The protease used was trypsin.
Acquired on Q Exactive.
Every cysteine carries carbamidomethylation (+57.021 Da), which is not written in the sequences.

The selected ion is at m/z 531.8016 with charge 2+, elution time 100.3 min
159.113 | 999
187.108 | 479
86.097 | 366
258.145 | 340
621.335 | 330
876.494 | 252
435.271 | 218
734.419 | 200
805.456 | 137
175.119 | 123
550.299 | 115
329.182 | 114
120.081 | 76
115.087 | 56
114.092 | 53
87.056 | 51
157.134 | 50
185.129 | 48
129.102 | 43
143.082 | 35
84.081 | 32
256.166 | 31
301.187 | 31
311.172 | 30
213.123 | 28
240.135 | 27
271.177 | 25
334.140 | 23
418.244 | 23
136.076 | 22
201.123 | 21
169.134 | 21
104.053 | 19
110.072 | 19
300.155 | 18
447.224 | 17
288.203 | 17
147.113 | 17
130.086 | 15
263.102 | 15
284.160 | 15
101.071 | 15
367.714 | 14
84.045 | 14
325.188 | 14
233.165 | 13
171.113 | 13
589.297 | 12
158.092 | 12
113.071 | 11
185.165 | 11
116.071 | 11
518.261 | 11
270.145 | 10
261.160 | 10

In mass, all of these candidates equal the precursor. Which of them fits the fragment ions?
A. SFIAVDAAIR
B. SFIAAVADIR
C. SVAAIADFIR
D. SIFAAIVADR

Answer: C
The b and y ion matches total 2 for A, 2 for B, 13 for C and 2 for D.

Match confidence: 0.99
Fragment matches: 86.097 = imm. L/I, 115.087 = AA-CO internal, 120.081 = imm. F, 143.082 = AA internal, 157.134 = AI-CO internal, 158.092 = y1-NH3, 159.113 = a2, 171.113 = VA internal, 175.119 = y1, 185.129 = AI internal, 187.108 = b2, 233.165 = FI-CO internal, 240.135 = b3-H2O, 256.166 = AAI internal, 258.145 = b3, 261.160 = FI internal, 263.102 = DF internal, 271.177 = y2-NH3, 288.203 = y2, 300.155 = IAD internal, 301.187 = a4, 311.172 = y5²⁺, 329.182 = b4, 334.140 = ADF internal, 367.714 = y6²⁺, 418.244 = y3-NH3, 435.271 = y3, 447.224 = IADF internal, 550.299 = y4, 621.335 = y5, 734.419 = y6, 805.456 = y7, 876.494 = y8